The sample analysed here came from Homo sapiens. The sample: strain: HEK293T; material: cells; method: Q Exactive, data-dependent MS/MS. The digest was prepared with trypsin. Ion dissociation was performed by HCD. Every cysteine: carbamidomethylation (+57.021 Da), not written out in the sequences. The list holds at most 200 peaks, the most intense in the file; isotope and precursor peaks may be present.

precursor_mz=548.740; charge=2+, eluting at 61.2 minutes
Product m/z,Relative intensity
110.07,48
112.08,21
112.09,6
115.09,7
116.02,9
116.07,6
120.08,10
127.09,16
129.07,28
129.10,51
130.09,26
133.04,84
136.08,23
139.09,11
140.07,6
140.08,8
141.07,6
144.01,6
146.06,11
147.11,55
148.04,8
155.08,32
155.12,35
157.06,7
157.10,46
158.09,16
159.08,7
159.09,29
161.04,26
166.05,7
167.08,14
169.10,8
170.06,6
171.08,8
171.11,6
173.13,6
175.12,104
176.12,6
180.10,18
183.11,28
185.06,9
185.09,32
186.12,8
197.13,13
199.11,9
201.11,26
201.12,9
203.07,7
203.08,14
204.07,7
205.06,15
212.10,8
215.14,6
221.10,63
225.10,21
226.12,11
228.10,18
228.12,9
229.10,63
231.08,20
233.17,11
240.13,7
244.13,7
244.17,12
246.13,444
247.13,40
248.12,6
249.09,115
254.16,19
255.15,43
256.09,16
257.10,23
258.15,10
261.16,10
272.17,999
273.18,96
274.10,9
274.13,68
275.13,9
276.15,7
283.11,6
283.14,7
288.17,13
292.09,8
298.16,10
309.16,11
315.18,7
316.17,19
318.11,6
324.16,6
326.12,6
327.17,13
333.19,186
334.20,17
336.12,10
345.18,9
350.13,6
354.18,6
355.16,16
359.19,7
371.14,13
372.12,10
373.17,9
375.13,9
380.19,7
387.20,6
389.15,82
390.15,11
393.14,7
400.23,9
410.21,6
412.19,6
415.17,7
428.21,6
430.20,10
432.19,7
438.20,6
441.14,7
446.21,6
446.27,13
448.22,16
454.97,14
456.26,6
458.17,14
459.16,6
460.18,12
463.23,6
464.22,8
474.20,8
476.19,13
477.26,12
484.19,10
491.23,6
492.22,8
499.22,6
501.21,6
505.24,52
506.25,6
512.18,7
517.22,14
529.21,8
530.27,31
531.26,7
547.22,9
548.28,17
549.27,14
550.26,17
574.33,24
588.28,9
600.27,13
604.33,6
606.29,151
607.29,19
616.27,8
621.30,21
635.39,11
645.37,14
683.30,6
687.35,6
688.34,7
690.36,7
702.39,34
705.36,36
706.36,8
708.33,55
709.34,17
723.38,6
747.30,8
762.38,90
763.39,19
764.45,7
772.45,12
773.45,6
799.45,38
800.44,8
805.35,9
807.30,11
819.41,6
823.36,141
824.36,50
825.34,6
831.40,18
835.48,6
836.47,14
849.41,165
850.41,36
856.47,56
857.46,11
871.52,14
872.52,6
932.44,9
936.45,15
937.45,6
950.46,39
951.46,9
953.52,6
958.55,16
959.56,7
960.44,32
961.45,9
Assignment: CLDSAYDPR (almost certain, 99%)
PTMs: only the fixed ones | Cleavages seen: 7 of 8 | Protein: Inositol polyphosphate 5-phosphatase OCRL (OCRL, Q01968) | Position in protein: 811-819 | Neutral mass: 1095.465 Da
Fragment annotation:
| m/z | ion |
|---|---|
| 175.12 | y1 +R |
| 272.17 | y2 +P |
| 387.20 | y3 +D |
| 621.30 | y5 +AY |
| 708.33 | y6 +S |
| 823.36 | y7 +D |
| 412.19 | y7++ |
| 936.45 | y8 +L |
| 274.13 | b2 +CL |
| 389.15 | b3 +D |
| 476.19 | b4 +S |
| 158.09 | y1-NH3 |
| 254.16 | y2-H2O |
| 255.15 | y2-NH3 |
| 805.35 | y7-H2O |
| 371.14 | b3-H2O |
| 458.17 | b4-H2O |
| 529.21 | b5-H2O |
| 807.30 | b7-H2O |
| 133.04 | a1 |
| 246.13 | a2 |
| 141.07 | SA-H2O internal |
| 159.08 | SA internal |
| 185.06 | DS-H2O internal |
| 203.07 | DS internal |
| 350.13 | AYD internal |
| 112.09 | immonium R-NH3 |
| 136.08 | immonium Y |
| 176.12 | y1 isotope |
| 247.13 | a2 isotope |
| 273.18 | y2 isotope |
| 275.13 | b2 isotope |
| 390.15 | b3 isotope |
| 709.34 | y6 isotope |
| 824.36 | y7 isotope |
| 937.45 | y8 isotope |